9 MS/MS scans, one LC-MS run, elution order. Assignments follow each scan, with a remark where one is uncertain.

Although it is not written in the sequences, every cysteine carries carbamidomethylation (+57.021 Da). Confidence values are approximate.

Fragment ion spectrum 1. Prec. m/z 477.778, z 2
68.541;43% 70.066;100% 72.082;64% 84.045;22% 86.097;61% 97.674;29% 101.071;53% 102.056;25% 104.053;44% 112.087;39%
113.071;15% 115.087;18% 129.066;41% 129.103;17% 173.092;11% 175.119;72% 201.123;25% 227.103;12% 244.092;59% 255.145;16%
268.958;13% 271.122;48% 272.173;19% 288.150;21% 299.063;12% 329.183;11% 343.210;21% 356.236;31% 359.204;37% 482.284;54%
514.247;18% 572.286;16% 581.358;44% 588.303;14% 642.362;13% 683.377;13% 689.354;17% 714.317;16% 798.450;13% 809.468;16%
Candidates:
1) GADLVRAPR (fair)
Identified fragments: 175.12 y1, 272.17 y2, 343.21 y3, 356.24 y6++, 129.07 b2, 244.09 b3, 255.15 y2-NH3, 482.28 y4-NH3, 581.36 y5-NH3, 809.47 y7-NH3, 101.07 a2, 70.07 imm P, 72.08 imm V, 86.10 imm L/I, 112.09 imm R-NH3

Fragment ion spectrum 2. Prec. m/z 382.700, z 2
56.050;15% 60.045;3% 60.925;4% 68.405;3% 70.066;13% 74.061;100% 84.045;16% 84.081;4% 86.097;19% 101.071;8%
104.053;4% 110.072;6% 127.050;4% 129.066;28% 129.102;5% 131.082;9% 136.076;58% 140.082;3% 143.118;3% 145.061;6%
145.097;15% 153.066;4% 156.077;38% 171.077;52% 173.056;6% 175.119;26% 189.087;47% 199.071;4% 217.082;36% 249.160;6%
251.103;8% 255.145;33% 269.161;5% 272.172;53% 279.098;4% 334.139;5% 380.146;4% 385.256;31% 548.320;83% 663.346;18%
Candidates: unassigned

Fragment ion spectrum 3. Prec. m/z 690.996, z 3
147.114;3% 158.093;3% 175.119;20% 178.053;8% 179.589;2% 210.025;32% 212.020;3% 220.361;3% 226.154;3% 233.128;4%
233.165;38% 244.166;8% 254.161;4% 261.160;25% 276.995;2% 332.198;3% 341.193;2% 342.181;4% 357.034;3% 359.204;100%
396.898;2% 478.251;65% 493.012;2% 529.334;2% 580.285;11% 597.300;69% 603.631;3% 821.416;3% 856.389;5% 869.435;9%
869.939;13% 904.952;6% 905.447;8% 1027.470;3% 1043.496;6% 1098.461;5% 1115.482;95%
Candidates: no peptide assigned

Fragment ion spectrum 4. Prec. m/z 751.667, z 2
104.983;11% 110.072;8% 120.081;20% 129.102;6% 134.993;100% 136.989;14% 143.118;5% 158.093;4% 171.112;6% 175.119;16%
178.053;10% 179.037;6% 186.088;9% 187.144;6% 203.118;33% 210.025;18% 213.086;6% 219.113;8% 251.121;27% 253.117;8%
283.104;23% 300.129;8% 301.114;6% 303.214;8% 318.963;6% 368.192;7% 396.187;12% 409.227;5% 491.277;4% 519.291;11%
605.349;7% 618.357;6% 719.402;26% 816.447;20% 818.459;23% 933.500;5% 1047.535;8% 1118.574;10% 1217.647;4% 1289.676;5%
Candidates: no peptide assigned

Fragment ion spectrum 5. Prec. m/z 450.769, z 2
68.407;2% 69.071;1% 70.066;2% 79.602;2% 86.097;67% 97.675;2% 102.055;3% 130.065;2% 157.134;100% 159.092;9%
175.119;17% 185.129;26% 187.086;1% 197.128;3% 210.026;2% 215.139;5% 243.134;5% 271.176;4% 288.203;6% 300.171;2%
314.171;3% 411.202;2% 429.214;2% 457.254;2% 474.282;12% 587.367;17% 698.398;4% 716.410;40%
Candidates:
1) AIELWLR (good)
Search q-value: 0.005
Identified fragments: 175.12 y1, 288.20 y2, 474.28 y3, 587.37 y4, 716.41 y5, 185.13 b2, 314.17 b3, 271.18 y2-NH3, 457.25 y3-NH3, 698.40 y5-H2O, 157.13 a2, 215.14 internal-IE-CO, 243.13 internal-IE, 300.17 internal-LW, 411.20 internal-ELW-H2O, 429.21 internal-ELW, 86.10 imm L/I, 102.06 imm E, 159.09 imm W

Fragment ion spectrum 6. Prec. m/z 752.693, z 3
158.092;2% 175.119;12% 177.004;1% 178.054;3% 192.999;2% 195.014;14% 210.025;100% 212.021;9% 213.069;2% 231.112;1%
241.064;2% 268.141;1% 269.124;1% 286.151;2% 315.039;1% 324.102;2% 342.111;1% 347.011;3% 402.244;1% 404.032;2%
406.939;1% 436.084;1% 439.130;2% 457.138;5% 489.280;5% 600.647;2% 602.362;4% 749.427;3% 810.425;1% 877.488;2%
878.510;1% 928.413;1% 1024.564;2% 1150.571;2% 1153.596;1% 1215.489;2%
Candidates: none found

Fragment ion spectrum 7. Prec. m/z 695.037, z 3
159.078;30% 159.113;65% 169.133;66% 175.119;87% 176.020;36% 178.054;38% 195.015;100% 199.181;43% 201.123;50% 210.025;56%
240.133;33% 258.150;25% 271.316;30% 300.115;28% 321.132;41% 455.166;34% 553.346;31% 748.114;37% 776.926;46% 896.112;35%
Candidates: unknown

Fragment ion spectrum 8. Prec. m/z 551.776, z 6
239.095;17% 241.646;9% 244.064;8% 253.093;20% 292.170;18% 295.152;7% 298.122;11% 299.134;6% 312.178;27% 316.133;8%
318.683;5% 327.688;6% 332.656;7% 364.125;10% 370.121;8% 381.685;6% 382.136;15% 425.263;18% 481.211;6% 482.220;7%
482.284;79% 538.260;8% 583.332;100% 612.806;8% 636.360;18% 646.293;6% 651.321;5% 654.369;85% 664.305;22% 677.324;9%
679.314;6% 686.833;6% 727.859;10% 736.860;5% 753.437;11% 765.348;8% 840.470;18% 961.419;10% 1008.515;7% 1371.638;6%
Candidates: unknown
Some peaks fit a peptide that may have been co-isolated: ALEDHPLREYFTTPSNLHDPMSVATGLHR (6+), giving 312.18 y2, 425.26 y3, 482.28 y4, 583.33 y5, 654.37 y6, 753.44 y7, 840.47 y8

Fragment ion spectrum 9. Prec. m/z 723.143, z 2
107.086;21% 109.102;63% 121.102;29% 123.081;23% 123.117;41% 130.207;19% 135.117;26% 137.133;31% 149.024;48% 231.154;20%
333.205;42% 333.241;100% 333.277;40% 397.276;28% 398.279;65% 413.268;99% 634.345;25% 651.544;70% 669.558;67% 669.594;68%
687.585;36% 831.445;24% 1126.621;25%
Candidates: unassigned

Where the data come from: Organisms in this study: Leishmania tarentolae and Trypanosoma cruzi cruzi. Cryo-EM study of mitoribosomes purified from the kinetoplastid parasites Leishmania tarentolae and Trypanosoma cruzi. Proteomics of the purified mitoribosome samples identifies their protein composition. The two species are analysed separately, without a treatment comparison. Enzyme: trypsin. Fragmentation by HCD; spectra measured on Q Exactive.